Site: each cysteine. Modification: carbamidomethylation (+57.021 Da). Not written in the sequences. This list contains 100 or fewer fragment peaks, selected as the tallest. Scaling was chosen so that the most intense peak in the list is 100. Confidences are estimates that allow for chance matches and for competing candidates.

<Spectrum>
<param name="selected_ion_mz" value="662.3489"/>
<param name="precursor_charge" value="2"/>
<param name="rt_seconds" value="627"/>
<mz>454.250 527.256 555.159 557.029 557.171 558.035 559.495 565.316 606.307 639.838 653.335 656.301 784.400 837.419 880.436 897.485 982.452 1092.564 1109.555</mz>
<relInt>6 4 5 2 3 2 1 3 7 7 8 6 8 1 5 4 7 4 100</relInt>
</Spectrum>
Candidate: ITPDLKEHNEK, probability 0.99
Elemental formula: C57H94N16O20; Precursor mass error: +0.2 ppm; Backbone bonds with an ion: 5 of 10; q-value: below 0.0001; Source protein: Uncharacterized protein (SAMN05444388_102208, A0A1M5IQ77); Position in protein: 304-314; Organism: Flavobacterium johnsoniae; Residues whose order the peaks leave open: I1-T2, P3-D4, H8-K11
Ions assigned: 527.256 is y4, 656.301 is y5, 784.400 is y6, 897.485 is y7, 1109.555 is y9, 880.436 is y7-NH3, 653.335 is parent-H2O 2+

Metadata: The sample under study is from Flavobacterium johnsoniae. Conditions of this sample: medium: CYE medium. Peptides were generated by digestion with trypsin. The measurements were made on timsTOF Pro.